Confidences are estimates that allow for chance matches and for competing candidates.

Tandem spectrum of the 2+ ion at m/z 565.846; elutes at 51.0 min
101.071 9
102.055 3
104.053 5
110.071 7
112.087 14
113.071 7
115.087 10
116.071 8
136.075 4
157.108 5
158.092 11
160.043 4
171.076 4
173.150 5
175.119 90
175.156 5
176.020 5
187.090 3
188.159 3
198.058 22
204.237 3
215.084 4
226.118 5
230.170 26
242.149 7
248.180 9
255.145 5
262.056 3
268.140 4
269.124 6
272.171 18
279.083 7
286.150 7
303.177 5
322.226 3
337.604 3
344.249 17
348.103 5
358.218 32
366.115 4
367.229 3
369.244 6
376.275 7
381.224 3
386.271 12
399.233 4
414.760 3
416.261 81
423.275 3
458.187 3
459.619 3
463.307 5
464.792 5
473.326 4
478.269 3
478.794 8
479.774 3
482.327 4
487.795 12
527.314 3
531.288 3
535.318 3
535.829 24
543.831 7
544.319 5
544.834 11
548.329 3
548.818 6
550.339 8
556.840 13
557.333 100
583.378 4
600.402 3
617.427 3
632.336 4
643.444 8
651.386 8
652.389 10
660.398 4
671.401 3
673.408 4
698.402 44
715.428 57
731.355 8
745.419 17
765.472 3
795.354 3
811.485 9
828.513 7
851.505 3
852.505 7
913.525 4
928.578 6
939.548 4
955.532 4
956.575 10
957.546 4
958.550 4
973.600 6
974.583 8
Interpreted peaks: 175.12 y1 | 303.18 y2 | 416.26 y3 | 531.29 y4 | 632.34 y5 | 745.42 y6 | 386.27 b1 | 600.40 b3 | 715.43 b4 | 358.22 b4^2 | 828.51 b5 | 414.76 b5^2 | 956.58 b6 | 478.79 b6^2 | 157.11 y1-H2O | 158.09 y1-NH3 | 286.15 y2-NH3 | 399.23 y3-NH3 | 482.33 b2-NH3 | 583.38 b3-NH3 | 698.40 b4-NH3 | 811.49 b5-NH3 | 939.55 b6-NH3 | 928.58 a6 | 556.84 precursor-H2O^2 | 557.33 precursor-NH3^2 | 242.15 int LQ | 101.07 imm(Q) | 112.09 imm(R-NH3) | 230.17 tag ion
ID: [TMT6plex]-RLTDLQR 99%
Monoisotopic mass: 1129.6770 Da
Bond coverage: 6 of 6
Observed mass: 1129.677 Da

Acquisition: Sample origin: Mus musculus. Enzymatic digestion was performed using trypsin. Peptides were fragmented with HCD and the spectra were recorded on Q Exactive.